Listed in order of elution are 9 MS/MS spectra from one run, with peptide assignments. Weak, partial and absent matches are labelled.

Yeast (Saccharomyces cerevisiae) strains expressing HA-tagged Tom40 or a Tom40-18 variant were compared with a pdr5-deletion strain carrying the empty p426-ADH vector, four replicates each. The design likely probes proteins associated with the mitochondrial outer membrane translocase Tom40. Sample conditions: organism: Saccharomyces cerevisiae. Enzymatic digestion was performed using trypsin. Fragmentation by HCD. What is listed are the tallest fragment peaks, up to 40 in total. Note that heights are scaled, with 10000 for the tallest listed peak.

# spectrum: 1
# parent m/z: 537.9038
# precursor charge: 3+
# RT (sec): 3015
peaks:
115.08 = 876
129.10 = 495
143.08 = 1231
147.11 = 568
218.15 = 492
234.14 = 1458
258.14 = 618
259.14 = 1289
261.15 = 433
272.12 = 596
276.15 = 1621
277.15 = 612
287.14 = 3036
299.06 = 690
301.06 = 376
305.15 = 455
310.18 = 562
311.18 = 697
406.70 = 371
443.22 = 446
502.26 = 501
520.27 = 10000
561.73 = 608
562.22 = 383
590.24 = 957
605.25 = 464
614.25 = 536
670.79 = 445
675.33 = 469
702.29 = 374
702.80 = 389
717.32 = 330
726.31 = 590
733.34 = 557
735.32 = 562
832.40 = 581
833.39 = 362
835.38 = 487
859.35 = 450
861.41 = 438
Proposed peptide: AAELSGSHPDYNQAK and an aluminium ion in place of three protons (+23.958 Da), position not fixed by the fragments - 0.40
Ion assignments:
a2: 115.08
y1-18: 129.10
b2: 143.08
y1: 147.11
y2: 218.15
internal LSG: 258.14
b3: 272.12
y4-17: 443.22
y10-18^2+: 561.73
y10-17^2+: 562.22
y11-18^2+: 605.25
y11^2+: 614.25
y12^2+: 670.79
y13-18^2+: 726.31
y13^2+: 735.32
b9-18: 832.40
y7: 859.35

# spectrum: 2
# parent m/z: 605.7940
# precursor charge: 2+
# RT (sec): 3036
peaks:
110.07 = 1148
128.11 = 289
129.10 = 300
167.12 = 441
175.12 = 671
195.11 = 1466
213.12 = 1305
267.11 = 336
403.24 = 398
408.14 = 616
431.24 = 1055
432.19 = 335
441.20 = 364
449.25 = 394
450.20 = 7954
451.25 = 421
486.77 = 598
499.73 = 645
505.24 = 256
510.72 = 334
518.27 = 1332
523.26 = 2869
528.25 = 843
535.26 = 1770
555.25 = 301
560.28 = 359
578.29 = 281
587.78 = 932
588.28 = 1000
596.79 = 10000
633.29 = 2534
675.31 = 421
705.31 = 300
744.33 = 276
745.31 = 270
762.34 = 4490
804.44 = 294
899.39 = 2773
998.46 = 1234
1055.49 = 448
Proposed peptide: [Acetyl]-LGVHEDTQNR - 0.85
Monoisotopic mass: 1209.5738 Da
Ion assignments:
imm(H): 110.07
a1: 128.11
y1: 175.12
b2-18: 195.11
b2: 213.12
internal HE: 267.11
b4-18: 431.24
y7-18^2+: 441.20
b4: 449.25
y7^2+: 450.20
y8^2+: 499.73
y4: 518.27
y9^2+: 528.25
b5-18: 560.28
precursor-18^2+: 596.79
y5: 633.29
b6-18: 675.31
y6-18: 744.33
y6-17: 745.31
y6: 762.34
y7: 899.39
y8: 998.46
y9: 1055.49

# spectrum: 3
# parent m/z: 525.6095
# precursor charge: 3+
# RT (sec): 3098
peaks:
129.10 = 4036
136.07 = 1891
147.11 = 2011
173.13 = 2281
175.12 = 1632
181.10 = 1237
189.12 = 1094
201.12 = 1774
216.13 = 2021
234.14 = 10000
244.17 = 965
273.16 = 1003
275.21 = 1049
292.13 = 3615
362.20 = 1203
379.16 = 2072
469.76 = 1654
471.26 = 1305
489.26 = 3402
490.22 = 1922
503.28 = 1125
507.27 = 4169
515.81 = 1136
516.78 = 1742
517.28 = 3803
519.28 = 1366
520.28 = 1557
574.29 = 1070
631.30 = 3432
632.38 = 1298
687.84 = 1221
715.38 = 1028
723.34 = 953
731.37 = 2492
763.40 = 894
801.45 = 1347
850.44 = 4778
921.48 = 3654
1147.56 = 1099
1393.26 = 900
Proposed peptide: LSINN[Deamidated]SKQGESQLR - 0.70; LSINNSKQ[Deamidated]GESQLR - 0.10
Same sequence; the site is what is uncertain.
Ion assignments for the first candidate:
a2: 173.13
y1: 175.12
b2: 201.12
y4: 503.28
y9^2+: 516.78
y10^2+: 574.29
y11^2+: 631.30
y12^2+: 687.84
y13^2+: 731.37
y10: 1147.56

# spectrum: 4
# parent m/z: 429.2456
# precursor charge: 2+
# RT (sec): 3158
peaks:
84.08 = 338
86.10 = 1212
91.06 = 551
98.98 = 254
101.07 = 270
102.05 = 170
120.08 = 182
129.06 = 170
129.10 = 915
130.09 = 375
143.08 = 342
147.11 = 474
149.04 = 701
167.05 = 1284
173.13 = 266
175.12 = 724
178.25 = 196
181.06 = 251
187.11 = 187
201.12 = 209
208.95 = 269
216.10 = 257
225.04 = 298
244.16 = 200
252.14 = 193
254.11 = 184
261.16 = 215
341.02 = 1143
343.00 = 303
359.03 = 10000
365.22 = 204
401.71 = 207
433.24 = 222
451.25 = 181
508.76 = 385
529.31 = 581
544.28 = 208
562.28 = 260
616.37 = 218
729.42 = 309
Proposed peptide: GASIERPK - 0.65
Ion assignments:
imm(K-17): 84.08
imm(L/I): 86.10
a2: 101.07
imm(E): 102.05
b2: 129.06
y1-18: 129.10
y1-17: 130.09
y1: 147.11
b3: 216.10
y2: 244.16
y6^2+: 365.22
y4: 529.31
y6: 729.42

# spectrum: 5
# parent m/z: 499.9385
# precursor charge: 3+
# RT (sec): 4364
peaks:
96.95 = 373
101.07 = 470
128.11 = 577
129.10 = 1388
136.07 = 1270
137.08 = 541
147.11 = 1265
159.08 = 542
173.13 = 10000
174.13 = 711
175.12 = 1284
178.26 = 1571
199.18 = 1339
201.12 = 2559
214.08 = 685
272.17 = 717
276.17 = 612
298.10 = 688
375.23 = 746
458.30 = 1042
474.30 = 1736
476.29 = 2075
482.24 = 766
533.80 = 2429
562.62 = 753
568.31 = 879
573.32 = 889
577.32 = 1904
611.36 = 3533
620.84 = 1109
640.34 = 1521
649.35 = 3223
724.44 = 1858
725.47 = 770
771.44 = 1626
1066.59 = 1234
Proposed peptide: TVGSSN[Deamidated]GGLIHVVTR - 0.98
Monoisotopic mass: 1496.7947 Da
Ion assignments:
a2: 173.13
a2 iso1: 174.13
y1: 175.12
b2: 201.12
y2: 276.17
y3: 375.23
y4: 474.30
y9^2+: 476.29
y10^2+: 533.80
y11-18^2+: 568.31
y11^2+: 577.32
y5: 611.36
y12^2+: 620.84
y13-18^2+: 640.34
y13^2+: 649.35
y6: 724.44
y10: 1066.59

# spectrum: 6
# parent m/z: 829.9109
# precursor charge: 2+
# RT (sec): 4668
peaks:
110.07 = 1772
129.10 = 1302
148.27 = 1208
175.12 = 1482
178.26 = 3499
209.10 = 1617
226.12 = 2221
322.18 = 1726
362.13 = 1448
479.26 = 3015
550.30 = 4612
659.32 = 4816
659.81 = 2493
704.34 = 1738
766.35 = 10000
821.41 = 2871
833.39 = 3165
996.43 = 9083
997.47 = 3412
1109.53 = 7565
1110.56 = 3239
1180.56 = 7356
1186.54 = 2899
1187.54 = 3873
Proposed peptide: LDIHAIYEEQQGSR - 0.99
Monoisotopic mass: 1657.8060 Da | Cleavage: one end was not made by the enzyme
Ion assignments:
imm(H): 110.07
y1: 175.12
b4: 479.26
b5: 550.30
y11^2+: 659.32
y6: 704.34
precursor-17^2+: 821.41
y7: 833.39
y8: 996.43
y9: 1109.53
y10: 1180.56

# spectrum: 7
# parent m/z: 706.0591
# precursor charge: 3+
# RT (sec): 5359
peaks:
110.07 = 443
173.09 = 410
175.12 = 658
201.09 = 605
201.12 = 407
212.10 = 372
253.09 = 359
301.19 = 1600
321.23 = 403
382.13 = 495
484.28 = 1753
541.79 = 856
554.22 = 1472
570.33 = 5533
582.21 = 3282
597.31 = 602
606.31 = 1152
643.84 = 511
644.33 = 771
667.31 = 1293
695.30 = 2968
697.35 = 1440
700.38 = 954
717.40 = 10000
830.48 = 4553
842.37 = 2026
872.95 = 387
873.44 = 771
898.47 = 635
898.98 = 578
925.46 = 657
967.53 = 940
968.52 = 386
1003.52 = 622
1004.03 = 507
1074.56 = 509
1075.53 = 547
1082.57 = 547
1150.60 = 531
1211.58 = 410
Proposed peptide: not identified

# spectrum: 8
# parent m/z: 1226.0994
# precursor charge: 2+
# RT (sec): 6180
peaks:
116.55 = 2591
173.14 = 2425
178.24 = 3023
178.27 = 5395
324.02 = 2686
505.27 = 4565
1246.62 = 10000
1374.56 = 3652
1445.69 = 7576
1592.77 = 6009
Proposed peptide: ALFANDNLFAQGNIDNDLSVSGR - 0.60
Ion assignments:
y5: 505.27
y12: 1246.62
y14: 1445.69
y15: 1592.77

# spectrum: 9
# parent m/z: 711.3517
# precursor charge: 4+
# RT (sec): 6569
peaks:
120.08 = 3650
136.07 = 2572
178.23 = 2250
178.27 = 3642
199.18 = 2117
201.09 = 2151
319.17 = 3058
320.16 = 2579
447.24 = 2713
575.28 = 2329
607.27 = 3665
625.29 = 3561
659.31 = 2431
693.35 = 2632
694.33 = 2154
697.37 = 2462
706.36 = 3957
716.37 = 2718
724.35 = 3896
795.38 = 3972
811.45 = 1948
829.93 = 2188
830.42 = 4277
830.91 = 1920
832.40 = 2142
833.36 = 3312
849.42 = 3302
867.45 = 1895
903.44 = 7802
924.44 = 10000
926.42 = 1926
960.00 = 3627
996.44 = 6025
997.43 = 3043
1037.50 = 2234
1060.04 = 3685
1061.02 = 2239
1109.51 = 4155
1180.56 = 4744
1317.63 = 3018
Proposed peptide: [Formyl]-HLNMTVAELFLDIHAIYEEQQGSR - 0.70; HLNMT[Formyl]VAELFLDIHAIYEEQQGSR - 0.10
Same sequence; the site is what is uncertain.
Ion assignments for the first candidate:
imm(F): 120.08
imm(Y): 136.07
internal AE: 201.09
y3: 319.17
y4: 447.24
b5-18: 607.27
b5: 625.29
y11^2+: 659.31
b6: 724.35
b7: 795.38
y7: 833.36
b15^2+: 867.45
y15^2+: 903.44
b8: 924.44
y16^2+: 960.00
y8: 996.44
b9: 1037.50
y18^2+: 1060.04
b18-18^2+: 1061.02
y9: 1109.51
y10: 1180.56
y11: 1317.63